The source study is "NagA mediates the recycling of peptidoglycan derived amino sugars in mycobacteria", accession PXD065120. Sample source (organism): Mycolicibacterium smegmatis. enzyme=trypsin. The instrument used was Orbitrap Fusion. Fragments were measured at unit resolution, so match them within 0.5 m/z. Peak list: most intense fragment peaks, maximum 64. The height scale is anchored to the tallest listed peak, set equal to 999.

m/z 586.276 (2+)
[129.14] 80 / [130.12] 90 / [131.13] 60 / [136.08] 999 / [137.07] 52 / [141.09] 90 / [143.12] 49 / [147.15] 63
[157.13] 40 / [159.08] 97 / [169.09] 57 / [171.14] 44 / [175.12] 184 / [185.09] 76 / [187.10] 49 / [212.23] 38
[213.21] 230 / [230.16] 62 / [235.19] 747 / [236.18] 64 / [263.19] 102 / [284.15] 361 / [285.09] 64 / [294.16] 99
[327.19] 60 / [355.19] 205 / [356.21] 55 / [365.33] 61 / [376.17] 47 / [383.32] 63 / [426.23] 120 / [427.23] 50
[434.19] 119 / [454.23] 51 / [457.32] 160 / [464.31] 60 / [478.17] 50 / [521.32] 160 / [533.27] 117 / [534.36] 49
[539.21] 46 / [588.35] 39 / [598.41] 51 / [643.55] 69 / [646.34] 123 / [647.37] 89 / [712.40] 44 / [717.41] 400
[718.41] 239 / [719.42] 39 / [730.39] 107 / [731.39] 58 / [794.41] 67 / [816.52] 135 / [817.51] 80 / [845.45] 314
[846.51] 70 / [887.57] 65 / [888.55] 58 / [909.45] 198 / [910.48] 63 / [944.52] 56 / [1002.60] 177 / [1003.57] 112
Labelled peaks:
y1-H2O: 129.14
y1-NH3: 130.12
y1: 147.15
imm. W: 159.08
a2: 235.19
b2: 263.19
y2: 294.16
y4: 464.31
y5: 521.32
y7: 794.41
y8: 909.45
y8 iso1: 910.48
Putative IDs:
#1 YVDSWGGLM(ox)K: almost certain, 99%
PTMs: oxidation on M9
Intensity explained: 23%
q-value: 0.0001
Protein match: Aldo-keto reductase MSMEG_2407/MSMEI_2346 (MSMEG_2407, A0QV09)
Residues: 125-134
Species: Mycolicibacterium smegmatis
Neutral mass: 1170.537 Da